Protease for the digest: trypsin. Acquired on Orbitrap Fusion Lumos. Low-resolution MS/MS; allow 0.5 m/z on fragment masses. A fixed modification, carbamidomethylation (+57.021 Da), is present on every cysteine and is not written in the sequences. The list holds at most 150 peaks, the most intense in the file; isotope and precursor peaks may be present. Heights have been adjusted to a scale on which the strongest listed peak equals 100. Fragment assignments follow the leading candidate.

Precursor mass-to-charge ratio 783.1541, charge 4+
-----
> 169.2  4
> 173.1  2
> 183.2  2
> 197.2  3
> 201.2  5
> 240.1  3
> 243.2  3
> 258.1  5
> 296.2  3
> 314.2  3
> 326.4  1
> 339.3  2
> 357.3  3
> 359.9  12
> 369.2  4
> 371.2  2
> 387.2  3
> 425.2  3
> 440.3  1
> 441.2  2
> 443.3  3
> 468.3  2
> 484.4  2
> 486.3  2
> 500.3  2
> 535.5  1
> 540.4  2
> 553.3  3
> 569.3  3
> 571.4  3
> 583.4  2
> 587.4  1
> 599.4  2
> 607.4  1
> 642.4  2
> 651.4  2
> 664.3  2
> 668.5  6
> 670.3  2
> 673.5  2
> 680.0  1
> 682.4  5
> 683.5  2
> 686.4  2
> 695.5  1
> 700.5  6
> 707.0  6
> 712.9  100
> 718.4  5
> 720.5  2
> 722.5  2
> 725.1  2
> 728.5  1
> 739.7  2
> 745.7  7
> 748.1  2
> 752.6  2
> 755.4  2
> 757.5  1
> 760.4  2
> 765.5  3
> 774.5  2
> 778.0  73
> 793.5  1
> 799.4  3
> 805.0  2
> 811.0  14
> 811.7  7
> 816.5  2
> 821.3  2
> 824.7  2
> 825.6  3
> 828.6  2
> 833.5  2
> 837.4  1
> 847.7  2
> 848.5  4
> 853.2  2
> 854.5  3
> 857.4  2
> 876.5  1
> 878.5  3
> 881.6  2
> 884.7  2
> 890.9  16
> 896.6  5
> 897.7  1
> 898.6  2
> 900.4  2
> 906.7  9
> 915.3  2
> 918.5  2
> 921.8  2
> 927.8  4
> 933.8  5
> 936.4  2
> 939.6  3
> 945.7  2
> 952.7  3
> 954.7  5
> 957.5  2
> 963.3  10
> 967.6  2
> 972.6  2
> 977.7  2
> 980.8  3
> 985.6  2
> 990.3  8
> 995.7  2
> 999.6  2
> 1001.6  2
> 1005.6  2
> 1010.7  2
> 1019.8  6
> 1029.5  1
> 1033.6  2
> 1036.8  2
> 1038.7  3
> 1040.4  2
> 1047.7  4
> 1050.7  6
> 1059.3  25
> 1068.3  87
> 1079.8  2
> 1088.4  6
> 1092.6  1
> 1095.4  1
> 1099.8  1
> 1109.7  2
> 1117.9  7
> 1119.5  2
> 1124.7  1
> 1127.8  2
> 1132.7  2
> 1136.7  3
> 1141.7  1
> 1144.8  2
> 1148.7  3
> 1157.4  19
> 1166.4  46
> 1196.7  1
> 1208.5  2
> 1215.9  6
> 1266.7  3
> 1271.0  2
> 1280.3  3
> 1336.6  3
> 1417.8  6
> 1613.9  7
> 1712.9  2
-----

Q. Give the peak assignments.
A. 718.4 (y6), 359.9 (y6 2+), 1136.7 (y9 +RFD), 1336.6 (y11 +AE), 906.7 (y15 2+), 963.3 (y16 2+ +I), 1019.8 (y17 2+ +I), 1068.3 (y18 2+ +P), 712.9 (y18 3+), 1117.9 (y19 2+ +V), 1166.4 (y20 2+ +P), 778.0 (y20 3+), 1215.9 (y21 2+ +V), 811.0 (y21 3+), 1280.3 (y22 2+ +E), 201.2 (b2 +EA), 314.2 (b3 +L), 443.3 (b4 +E), 571.4 (b5 +Q), 799.4 (b7 +EV), 995.7 (b9 +PV), 1119.5 (y9-NH3), 1157.4 (y20-H2O 2+), 296.2 (b3-H2O), 425.2 (b4-H2O), 553.3 (b5-H2O), 682.4 (b6-H2O), 878.5 (b8-H2O), 890.9 (y23-H2O 3+ or y23-NH3 3+), 1059.3 (y18-H2O 2+ or y18-NH3 2+), 683.5 (b6-H2O isotope)

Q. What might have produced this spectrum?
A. EALEQEVPVPIIYQALAERFDSRNEGR 99%

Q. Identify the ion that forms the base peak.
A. At m/z 712.9: y18 3+, corresponding to the last 18 residues (PIIYQALAERFDSRNEGR), charge 3+.

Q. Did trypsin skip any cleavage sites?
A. The chain stayed uncut after R19 and R23, which makes 2.

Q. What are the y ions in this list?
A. y6, y9, y11, y15, y16, y17, y18, y19, y20, y21 and y22.